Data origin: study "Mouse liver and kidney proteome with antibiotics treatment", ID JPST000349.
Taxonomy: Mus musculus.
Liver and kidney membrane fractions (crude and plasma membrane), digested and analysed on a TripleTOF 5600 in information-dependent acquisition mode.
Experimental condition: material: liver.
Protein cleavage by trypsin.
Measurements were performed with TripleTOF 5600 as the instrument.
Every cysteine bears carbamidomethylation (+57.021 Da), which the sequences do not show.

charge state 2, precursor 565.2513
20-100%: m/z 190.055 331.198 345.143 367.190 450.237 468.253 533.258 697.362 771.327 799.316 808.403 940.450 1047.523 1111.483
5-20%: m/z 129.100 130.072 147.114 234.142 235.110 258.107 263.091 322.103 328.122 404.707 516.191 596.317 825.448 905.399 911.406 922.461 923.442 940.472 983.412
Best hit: (ac)-M(ox)DQTQHPSK
Confidence: 0.99
Monoisotopic mass: 1128.4870 Da
Error: +0.9 ppm
Neutral mass: 1128.488 Da
Stretches of unproven order: D2-Q3
Fragment assignments:
y1 147.114
b1 190.055
y2 234.142
y3 331.198
int. DQT 345.143
y7-NH3 2+ 404.707
y4-H2O 450.237
y4 468.253
y5 596.317
y6 697.362
b6 799.316
y7-NH3 808.403
y8 940.450